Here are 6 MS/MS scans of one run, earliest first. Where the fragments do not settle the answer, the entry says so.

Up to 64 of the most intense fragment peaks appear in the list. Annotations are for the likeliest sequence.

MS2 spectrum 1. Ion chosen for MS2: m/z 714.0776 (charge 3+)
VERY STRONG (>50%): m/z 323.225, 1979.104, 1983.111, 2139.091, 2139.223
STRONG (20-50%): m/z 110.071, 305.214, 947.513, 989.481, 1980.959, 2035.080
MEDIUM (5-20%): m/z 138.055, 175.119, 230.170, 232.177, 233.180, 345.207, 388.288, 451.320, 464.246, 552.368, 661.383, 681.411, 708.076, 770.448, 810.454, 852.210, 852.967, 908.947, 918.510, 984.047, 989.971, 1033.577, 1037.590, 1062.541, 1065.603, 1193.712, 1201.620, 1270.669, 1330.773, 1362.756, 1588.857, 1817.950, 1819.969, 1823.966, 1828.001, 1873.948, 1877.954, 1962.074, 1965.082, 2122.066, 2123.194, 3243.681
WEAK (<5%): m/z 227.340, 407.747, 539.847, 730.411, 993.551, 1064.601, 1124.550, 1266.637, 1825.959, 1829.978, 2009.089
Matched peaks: 451.320: y1, 552.368: y2, 681.411: y3, 810.454: y4, 947.513: y5, 1062.541: y6, 539.847: b4++, 1193.712: b5, 1330.773: b6, 730.411: b7++, 1588.857: b8, 852.967: y9-NH3++, 708.076: p-H2O+++, 110.071: immonium H, 305.214: intact tag
Matches:
1. [+304.2071]-NNLK[+304.2071]DHEETK[+304.2071] - firm
Explained intensity: 18%; From protein: Sodium-dependent phosphate transporter 1 (Slc20a1, Q9JJP0)

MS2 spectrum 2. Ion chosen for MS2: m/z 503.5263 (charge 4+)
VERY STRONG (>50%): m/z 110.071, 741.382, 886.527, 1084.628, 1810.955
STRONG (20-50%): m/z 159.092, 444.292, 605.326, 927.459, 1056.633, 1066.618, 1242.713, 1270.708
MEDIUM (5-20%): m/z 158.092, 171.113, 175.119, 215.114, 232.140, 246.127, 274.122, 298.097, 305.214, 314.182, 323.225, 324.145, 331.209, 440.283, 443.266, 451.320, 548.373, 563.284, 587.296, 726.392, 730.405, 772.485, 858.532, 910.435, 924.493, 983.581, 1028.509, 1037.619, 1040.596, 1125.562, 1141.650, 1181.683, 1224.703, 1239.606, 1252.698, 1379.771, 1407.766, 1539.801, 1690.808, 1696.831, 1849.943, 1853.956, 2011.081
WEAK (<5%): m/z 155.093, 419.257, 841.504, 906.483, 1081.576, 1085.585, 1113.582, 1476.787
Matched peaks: none
Matches: unidentified

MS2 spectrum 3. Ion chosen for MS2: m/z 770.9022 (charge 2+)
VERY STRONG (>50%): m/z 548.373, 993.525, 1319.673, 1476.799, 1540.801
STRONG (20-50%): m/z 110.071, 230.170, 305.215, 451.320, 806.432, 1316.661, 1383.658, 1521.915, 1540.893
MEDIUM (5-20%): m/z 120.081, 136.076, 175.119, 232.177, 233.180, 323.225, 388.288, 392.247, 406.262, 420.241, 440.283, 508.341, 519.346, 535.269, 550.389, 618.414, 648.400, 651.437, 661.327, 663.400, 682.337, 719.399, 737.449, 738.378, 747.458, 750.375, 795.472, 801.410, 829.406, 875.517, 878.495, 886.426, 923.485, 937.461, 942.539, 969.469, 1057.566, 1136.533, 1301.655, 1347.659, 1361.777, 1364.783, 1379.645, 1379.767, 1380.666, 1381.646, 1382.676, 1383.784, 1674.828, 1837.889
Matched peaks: 451.320: y1, 508.341: y2, 420.241: b1, 535.269: b2, 682.337: b3, 829.406: b4, 886.426: b5, 648.400: y4-CH4SO, 795.472: y5-CH4SO, 942.539: y6-CH4SO, 1057.566: y7-CH4SO, 969.469: b6-CH4SO, 392.247: a1, 801.410: a4, 1540.801: p, 120.081: immonium F, 305.215: intact tag
Matches:
1. [+304.2071]-DDFFGM[+15.9949]GK[+304.2071] - good
Explained intensity: 23%; From protein: C-Jun-amino-terminal kinase-interacting protein 3 (Mapk8ip3, A6HCY7)

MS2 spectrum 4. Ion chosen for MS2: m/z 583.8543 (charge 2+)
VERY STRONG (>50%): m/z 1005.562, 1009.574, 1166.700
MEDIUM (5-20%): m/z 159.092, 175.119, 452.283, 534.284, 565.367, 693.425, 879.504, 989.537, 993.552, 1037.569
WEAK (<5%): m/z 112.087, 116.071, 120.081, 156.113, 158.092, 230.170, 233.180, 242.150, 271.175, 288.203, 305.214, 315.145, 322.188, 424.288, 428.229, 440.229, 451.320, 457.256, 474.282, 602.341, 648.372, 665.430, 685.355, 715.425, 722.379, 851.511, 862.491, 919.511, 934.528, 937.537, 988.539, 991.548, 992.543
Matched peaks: 175.119: y1, 288.203: y2, 474.282: y3, 602.341: y5, 715.425: y6, 452.283: b1, 565.367: b2, 693.425: b4, 879.504: b5, 158.092: y1-NH3, 271.175: y2-NH3, 457.256: y3-NH3, 424.288: a1, 665.430: a4, 851.511: a5, 1166.700: p, 242.150: internal LAG, 315.145: internal AGW, 428.229: internal LAGW, 112.087: immonium R-NH3, 120.081: immonium F, 159.092: immonium W, 305.214: intact tag
Matches:
1. [+304.2071]-FLAGWLR - speculative

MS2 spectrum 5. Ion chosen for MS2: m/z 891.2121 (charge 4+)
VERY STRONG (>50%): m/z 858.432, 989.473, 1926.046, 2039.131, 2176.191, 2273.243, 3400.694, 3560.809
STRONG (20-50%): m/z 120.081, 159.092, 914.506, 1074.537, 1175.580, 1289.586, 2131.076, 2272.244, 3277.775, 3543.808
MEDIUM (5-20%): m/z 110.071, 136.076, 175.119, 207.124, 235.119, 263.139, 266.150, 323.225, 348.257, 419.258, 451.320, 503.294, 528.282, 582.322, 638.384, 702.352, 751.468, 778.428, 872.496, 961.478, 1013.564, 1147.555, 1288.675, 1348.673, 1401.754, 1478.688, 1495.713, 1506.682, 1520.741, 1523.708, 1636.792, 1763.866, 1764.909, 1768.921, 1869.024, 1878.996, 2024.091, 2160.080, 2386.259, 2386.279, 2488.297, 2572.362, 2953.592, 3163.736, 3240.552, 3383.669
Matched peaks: none
Matches: unknown

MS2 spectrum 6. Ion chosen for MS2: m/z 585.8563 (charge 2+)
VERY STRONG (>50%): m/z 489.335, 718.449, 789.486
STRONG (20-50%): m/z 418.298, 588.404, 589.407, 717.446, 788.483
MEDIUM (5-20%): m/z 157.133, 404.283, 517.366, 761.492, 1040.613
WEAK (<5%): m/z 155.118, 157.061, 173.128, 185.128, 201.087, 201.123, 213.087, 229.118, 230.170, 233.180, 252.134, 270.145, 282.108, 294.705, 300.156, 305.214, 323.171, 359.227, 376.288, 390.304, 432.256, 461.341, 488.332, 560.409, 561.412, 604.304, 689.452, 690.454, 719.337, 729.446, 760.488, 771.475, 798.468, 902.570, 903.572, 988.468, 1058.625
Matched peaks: none
Matches: no peptide assigned

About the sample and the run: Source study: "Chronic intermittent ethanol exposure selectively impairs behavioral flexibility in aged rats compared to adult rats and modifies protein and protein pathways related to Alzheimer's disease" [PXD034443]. Derived from Rattus norvegicus. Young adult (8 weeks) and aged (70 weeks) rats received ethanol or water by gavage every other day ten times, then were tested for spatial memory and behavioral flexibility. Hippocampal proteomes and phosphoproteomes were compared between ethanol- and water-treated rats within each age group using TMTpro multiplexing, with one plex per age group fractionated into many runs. The sample: material: hippocampus; time: aged (70 weeks old at start); tmt mix: ethanol gavage and water gavage rats; fraction: 2. Proteolytic enzyme: trypsin. MS used: Q Exactive HF.